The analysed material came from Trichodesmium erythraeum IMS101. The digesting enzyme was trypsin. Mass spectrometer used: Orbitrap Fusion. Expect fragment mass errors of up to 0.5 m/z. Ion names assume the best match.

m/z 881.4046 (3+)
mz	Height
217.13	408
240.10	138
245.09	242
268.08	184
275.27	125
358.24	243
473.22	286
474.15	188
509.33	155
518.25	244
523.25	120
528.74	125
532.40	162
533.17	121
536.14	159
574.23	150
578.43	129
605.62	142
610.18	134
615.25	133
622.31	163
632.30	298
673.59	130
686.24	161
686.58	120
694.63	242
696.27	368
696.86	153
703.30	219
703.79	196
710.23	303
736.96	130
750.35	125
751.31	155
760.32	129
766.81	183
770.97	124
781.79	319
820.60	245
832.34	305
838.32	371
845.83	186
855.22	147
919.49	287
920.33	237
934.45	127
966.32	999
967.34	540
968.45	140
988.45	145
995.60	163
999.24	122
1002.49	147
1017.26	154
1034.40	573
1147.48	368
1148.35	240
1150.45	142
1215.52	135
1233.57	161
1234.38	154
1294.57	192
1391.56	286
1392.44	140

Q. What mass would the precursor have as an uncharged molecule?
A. (m/z − 1.00728) × 3 = 2641.192 Da.

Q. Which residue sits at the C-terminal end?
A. Lysine (K).

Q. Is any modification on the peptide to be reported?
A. No.

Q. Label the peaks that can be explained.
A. 275.27 -> y2, 518.25 -> y4, 632.30 -> y5, 703.30 -> y6, 832.34 -> y7, 919.49 -> y8, 1034.40 -> y9, 1147.48 -> y10, 574.23 -> y10(2+), 1294.57 -> y11, 1391.56 -> y12, 696.27 -> y12(2+), 217.13 -> b2, 710.23 -> b6, 838.32 -> b7, 966.32 -> b8, 532.40 -> b9(2+), 1150.45 -> b10, 615.25 -> y5-NH3, 686.24 -> y6-NH3, 967.34 -> b8+i, 1148.35 -> y10+i, 1392.44 -> y12+i

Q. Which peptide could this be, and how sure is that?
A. SEIENHQQPSTPFLDSEANNEQK 0.99

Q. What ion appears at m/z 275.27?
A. m/z 275.27 is due to y2, that is, the last 2 residues (QK), charge 1+.